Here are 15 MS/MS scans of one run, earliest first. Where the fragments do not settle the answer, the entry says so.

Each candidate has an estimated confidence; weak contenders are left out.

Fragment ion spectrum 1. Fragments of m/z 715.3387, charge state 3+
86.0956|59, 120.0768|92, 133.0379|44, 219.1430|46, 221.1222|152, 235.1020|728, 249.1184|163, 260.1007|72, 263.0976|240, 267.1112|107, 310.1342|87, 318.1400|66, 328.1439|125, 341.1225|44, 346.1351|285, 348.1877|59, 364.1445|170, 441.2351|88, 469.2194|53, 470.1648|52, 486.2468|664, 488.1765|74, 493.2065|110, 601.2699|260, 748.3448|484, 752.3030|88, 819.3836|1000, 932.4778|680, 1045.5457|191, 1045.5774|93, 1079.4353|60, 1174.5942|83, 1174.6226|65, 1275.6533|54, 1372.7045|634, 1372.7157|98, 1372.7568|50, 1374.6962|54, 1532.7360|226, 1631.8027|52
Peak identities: 267.1112 b2, 819.3836 b13^2, 1532.7360 y13, 1631.8027 y14
Ranked matches:
* HEPFVDRGHHYVYVSDGK via the M+2 peak: very low

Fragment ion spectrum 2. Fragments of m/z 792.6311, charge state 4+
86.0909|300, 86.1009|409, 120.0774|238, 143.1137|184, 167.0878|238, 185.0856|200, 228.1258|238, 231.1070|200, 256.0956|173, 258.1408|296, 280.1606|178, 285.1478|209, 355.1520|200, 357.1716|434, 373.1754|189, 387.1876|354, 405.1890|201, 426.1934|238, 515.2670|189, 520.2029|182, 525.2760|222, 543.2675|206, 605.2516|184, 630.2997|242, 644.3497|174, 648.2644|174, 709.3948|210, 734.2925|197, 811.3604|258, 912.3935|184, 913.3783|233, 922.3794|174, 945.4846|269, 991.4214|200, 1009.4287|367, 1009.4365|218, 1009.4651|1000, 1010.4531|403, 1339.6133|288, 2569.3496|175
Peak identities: 120.0774 imm(F), 143.1137 a1, 258.1408 y2-18, 357.1716 b3, 387.1876 y3-18, 405.1890 y3, 426.1934 b4-18, 525.2760 b5-18, 543.2675 b5, 605.2516 int. PTYQD, 648.2644 y5, 734.2925 int. PTYQDE, 811.3604 y6, 912.3935 y7, 945.4846 b9-18, 991.4214 y8-18, 1009.4365 y8
Ranked matches:
* [Carbamidomethyl]-IGESVFTTAIQIC[Carbamidomethyl]THLGC[Carbamidomethyl]IPTYQDEEK: low

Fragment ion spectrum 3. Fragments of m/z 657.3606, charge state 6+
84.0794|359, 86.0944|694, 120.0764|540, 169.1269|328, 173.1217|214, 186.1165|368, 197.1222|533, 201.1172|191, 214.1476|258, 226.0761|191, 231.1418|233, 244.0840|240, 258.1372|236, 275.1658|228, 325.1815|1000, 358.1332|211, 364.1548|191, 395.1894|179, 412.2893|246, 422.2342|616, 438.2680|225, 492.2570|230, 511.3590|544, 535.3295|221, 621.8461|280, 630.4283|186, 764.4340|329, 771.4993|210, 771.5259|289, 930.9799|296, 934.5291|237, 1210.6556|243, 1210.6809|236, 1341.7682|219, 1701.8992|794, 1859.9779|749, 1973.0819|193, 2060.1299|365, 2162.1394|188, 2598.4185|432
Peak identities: 86.0944 imm(L/I), 412.2893 b3, 422.2342 y3, 492.2570 int. PEHK, 511.3590 b4, 535.3295 y4, 621.8461 b10^2, 764.4340 y6, 771.5259 b6, 934.5291 y8, 1210.6556 y10, 1341.7682 b11, 1701.8992 y14, 1859.9779 y16, 1973.0819 y17, 2060.1299 y18, 2598.4185 y23
Ranked matches:
* [Carbamidomethyl]-KLIVFLNENNVPVQLTSISAPEHKFEGLTQIFQK: very low
* K[Carbamidomethyl]LIVFLNENNVPVQLTSISAPEHKFEGLTQIFQK: very low

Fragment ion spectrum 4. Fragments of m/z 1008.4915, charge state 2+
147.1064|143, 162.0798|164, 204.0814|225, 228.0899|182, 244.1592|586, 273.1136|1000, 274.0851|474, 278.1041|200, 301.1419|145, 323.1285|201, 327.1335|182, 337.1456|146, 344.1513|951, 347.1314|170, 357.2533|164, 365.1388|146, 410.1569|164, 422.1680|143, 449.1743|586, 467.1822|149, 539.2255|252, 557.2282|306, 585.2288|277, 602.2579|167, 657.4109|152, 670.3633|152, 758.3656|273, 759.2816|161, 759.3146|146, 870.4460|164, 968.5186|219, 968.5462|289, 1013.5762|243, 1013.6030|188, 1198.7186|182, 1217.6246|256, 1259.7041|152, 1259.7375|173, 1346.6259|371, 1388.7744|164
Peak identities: none
Ranked matches: unidentified

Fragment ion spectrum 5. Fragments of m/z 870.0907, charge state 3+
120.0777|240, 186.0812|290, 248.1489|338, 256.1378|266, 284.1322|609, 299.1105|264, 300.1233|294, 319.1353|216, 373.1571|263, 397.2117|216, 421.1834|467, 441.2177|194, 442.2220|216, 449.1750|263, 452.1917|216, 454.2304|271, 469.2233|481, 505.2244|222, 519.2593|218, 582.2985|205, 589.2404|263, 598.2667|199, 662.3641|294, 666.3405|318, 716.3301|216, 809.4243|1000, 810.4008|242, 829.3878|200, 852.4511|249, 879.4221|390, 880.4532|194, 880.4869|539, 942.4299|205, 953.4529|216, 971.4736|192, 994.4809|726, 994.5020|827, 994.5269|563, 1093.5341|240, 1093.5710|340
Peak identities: 452.1917 b4-17, 469.2233 b4, 582.2985 b5, 809.4243 y7, 810.4008 y16-18^2, 880.4532 y8, 953.4529 b9-18, 971.4736 b9, 994.5020 y9, 1093.5710 y10
Ranked matches:
* ANPWLGNFAAGNSSQVNAFN[Ammonia-loss]GFITK: very low

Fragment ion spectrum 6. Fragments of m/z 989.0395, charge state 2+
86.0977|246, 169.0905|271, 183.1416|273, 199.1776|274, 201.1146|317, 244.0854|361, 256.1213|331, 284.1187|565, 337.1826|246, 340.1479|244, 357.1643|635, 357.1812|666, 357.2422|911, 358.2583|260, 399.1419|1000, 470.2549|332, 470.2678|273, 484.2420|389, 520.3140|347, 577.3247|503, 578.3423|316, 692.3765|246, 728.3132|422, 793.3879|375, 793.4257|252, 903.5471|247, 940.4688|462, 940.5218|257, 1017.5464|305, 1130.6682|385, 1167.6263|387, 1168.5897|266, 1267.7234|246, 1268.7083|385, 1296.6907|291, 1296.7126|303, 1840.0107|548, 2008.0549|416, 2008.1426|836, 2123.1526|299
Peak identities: 86.0977 imm(L/I), 199.1776 a2, 357.2422 y3, 470.2549 b4, 520.3140 y4, 577.3247 y5, 793.3879 y7, 793.4257 b7-17, 940.4688 y8, 1167.6263 y10, 1267.7234 b11-18, 1268.7083 b11-17
Ranked matches:
* IIQDLVQNIFTN[Deamidated]GYPLK: fairly high

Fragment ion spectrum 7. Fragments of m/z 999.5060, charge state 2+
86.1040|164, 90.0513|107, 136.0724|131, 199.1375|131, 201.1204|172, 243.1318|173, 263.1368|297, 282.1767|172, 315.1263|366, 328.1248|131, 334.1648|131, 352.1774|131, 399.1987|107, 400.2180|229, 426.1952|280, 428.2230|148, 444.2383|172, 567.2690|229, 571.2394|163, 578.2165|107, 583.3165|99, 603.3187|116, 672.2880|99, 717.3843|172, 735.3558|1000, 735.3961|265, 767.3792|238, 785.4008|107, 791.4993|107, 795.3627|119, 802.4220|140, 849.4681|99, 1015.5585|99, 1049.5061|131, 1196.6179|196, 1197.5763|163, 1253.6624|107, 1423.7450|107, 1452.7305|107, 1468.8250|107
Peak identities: 136.0724 imm(Y), 282.1767 int. IPA, 315.1263 b3, 426.1952 int. PAEQ, 567.2690 y4, 672.2880 b6-17, 735.3558 y6, 802.4220 b7, 1049.5061 y9, 1196.6179 y10, 1423.7450 y12
Ranked matches:
* AQDIFNLFNSIPAEQYK: medium

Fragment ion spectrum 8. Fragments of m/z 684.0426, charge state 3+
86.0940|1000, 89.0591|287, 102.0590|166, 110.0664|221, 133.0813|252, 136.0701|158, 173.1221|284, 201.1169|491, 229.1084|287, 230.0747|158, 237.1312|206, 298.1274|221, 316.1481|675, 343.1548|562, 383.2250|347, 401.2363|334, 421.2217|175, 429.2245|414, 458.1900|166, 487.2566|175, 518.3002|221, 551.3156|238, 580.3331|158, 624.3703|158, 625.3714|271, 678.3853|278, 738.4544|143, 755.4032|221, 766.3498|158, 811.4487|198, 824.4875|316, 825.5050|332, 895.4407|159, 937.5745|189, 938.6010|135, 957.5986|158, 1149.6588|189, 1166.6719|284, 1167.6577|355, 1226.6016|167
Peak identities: 86.0940 imm(L/I), 316.1481 b3, 401.2363 a4, 429.2245 b4, 518.3002 y9-17^2, 624.3703 y5, 811.4487 y14^2, 824.4875 y7, 937.5745 y8, 1166.6719 y10, 1226.6016 b11
Ranked matches:
* ISDILNDINN[Deamidated]ISLQLHVK: very low
* ISDILN[Deamidated]DINNISLQLHVK: very low
* ISDILNDIN[Deamidated]NISLQLHVK: very low

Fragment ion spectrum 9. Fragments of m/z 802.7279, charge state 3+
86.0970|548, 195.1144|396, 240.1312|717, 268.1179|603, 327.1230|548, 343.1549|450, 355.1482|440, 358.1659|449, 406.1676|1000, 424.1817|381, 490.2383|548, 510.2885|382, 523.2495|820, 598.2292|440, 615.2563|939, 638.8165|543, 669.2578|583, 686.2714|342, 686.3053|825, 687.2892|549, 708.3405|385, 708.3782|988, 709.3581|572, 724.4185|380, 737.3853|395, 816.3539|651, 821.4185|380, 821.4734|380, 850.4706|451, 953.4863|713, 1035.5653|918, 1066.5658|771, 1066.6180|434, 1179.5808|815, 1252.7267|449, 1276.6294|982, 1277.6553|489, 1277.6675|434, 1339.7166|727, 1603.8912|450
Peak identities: 86.0970 imm(L/I), 355.1482 b3-18, 358.1659 int. DEL, 598.2292 b5-17, 615.2563 b5, 638.8165 y10^2, 669.2578 b6-17, 686.3053 b6, 708.3782 y5, 816.3539 b7-17, 821.4734 y6, 1179.5808 y9, 1276.6294 y10
Ranked matches:
* QFN[Ammonia-loss]NQAFLIAPNDELYEQIR: very low
* QFNN[Ammonia-loss]QAFLIAPNDELYEQIR: very low
* Q[Ammonia-loss]FNNQAFLIAPNDELYEQIR: very low
* Q[Ammonia-loss]FNNQAFLIAPNDEIYEQIR: very low

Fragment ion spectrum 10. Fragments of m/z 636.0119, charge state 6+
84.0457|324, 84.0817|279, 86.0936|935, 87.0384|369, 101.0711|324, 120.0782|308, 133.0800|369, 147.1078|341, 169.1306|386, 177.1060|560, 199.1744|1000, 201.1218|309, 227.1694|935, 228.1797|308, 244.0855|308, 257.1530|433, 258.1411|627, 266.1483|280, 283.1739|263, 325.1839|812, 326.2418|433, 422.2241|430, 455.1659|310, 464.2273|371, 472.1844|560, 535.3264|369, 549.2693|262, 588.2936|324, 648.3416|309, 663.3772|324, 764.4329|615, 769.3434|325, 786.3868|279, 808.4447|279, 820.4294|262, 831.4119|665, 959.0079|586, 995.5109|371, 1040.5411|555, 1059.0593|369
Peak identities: 84.0457 imm(E-18), 84.0817 imm(K-17), 86.0936 imm(L/I), 101.0711 imm(Q), 120.0782 imm(F), 258.1411 y2-17, 326.2418 b3, 535.3264 y4, 663.3772 y5, 764.4329 y6, 820.4294 y21^3, 959.0079 y16^2, 1040.5411 b9-17, 1059.0593 y18^2
Ranked matches:
* LIVFLNENNVPVQLTSISAPEH[Carbamidomethyl]KFEGLTQIFQK: very low
* LIVFLNENNVPVQLTSISAPEHK[Carbamidomethyl]FEGLTQIFQK: very low
* LIVFLNENNVPVQLTSISAPEHKFE[Carbamidomethyl]GLTQIFQK: very low
* LIVFLNENNVPVQLTSISAPE[Carbamidomethyl]HKFEGLTQIFQK: very low

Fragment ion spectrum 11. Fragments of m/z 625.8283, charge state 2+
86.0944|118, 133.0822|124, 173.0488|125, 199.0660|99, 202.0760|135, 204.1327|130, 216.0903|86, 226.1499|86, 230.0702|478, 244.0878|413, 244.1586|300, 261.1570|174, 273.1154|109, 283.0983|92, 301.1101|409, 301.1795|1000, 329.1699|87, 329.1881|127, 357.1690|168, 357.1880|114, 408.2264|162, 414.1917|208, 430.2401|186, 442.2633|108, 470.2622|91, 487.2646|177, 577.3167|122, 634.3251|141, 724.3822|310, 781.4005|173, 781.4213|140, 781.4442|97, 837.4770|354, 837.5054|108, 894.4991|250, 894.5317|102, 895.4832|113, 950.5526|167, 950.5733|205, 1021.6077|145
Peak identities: none
Ranked matches: unknown

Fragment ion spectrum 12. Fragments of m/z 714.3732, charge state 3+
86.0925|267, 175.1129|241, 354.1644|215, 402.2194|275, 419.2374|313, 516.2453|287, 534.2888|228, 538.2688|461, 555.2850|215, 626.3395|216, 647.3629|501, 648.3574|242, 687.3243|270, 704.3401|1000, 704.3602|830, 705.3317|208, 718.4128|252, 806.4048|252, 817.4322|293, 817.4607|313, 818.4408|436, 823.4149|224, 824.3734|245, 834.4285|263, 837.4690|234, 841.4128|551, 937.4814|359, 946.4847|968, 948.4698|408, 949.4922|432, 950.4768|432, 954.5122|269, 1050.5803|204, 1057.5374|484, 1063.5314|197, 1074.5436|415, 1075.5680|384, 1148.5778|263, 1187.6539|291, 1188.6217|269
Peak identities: 402.2194 y3-17, 419.2374 y3, 538.2688 b5-17, 555.2850 b5, 687.3243 y6-17, 704.3401 y6, 817.4322 y7, 823.4149 b8-18, 824.3734 b8-17, 841.4128 b8, 937.4814 b9-17, 946.4847 y8, 954.5122 b9, 1074.5436 y9
Ranked matches:
* QAQNLANTLIQELGNNPFR: fairly high

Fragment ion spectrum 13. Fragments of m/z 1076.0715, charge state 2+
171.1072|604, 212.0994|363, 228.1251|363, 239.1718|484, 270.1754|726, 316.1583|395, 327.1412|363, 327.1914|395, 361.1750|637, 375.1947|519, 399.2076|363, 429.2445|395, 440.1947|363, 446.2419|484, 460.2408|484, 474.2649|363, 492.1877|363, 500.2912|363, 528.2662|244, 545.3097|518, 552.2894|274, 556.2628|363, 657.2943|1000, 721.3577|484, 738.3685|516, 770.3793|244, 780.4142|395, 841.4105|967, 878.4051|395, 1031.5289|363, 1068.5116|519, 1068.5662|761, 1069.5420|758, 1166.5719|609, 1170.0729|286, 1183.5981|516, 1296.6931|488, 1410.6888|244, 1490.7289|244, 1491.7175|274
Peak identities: 270.1754 b3, 474.2649 int. VFNL, 556.2628 y4, 657.2943 y5, 770.3793 y6, 841.4105 y7, 1069.5420 y9, 1166.5719 y10-17, 1183.5981 y10, 1410.6888 y12, 1490.7289 y13-17
Ranked matches:
* VAVFNLPNLNN[Deamidated]LAITSYMR: low
* VAVFNLPN[Deamidated]LNNLAITSYMR: very low
* VAVFNLPNLN[Deamidated]NLAITSYMR: very low

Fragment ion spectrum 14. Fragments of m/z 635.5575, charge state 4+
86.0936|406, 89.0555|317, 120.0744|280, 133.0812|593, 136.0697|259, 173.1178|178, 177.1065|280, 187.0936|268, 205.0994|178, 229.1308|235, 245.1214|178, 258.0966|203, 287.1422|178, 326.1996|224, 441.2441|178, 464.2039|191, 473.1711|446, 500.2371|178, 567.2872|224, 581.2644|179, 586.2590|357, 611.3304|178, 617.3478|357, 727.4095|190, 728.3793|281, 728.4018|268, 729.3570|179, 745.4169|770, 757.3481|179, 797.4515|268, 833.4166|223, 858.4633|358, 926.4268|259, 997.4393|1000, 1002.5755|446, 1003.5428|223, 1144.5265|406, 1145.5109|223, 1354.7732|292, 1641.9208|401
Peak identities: 86.0936 imm(L/I), 473.1711 b3, 586.2590 b4, 617.3478 y5, 727.4095 y6-18, 728.3793 y6-17, 745.4169 y6, 997.4393 b8, 1144.5265 b9
Ranked matches:
* [Carbamidomethyl]-YDHIPENAFYMVGSIQEVLEK: very low
* YDH[Carbamidomethyl]IPENAFYMVGSIQEVLEK: very low

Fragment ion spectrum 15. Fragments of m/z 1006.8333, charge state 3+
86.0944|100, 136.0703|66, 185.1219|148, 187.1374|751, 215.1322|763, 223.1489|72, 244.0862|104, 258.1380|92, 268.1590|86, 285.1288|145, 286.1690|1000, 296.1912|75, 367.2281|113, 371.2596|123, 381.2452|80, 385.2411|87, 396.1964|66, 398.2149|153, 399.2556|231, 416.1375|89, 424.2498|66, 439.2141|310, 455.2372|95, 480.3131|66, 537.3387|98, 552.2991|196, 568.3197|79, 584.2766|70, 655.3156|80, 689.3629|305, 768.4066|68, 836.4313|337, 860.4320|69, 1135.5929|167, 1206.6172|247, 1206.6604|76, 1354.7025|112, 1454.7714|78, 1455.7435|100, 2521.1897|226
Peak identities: 86.0944 imm(L/I), 381.2452 b4-18, 399.2556 b4, 439.2141 y3, 455.2372 int. GIFH, 480.3131 b5-18, 537.3387 b6-18, 552.2991 y4, 689.3629 y5, 836.4313 y6, 1135.5929 y9, 1206.6172 y10
Ranked matches:
* TIALVGLGDQDTYSETFAEGIFHIYEK via the M+1 peak: fairly high

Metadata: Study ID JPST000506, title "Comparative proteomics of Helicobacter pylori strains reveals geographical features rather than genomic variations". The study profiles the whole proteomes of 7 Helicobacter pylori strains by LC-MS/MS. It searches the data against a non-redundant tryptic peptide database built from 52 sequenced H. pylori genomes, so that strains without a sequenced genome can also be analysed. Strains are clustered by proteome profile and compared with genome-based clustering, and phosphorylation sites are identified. Sample details: organism: Helicobacter pylori. The sample was digested using trypsin.